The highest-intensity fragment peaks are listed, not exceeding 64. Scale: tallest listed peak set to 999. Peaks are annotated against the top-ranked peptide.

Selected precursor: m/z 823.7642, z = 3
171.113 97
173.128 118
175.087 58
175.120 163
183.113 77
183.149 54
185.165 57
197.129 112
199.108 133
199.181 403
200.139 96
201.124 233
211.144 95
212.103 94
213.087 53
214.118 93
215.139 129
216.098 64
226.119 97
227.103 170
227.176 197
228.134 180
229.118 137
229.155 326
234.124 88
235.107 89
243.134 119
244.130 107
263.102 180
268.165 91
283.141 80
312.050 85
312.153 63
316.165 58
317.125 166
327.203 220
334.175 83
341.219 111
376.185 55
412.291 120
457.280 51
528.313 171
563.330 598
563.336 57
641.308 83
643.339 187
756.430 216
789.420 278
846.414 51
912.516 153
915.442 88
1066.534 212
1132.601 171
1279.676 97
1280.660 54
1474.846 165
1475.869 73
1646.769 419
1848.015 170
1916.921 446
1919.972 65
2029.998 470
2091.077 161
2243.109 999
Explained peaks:
y1+ +R 175.120
y5+ 563.330
y7+ +PE 789.420
y9+ +YN 1066.534
y17++ 915.442
y18+ +S 1916.921
y19+ +I 2029.998
y22+ +GGV 2243.109
b2+ +IL 227.176
b4+ +GG 341.219
a2+ 199.181
internal GGV 214.118
internal LGG 228.134
internal LGGV 327.203
Hits: {"ILGGVISAISEAAAQYNPEPPPPR with a sodium ion in place of a proton (+21.982 Da) (unlocalised)": "possible"}

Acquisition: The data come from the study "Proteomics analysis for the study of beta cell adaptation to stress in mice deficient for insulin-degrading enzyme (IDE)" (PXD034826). The analysed material came from Mus musculus. Experimental condition: strain: NOD; material: pancreatic islets. Protein digestion was performed with trypsin. Spectrometer: timsTOF. Fragment peaks have been charge-reduced to 1+ wherever their charge could be determined.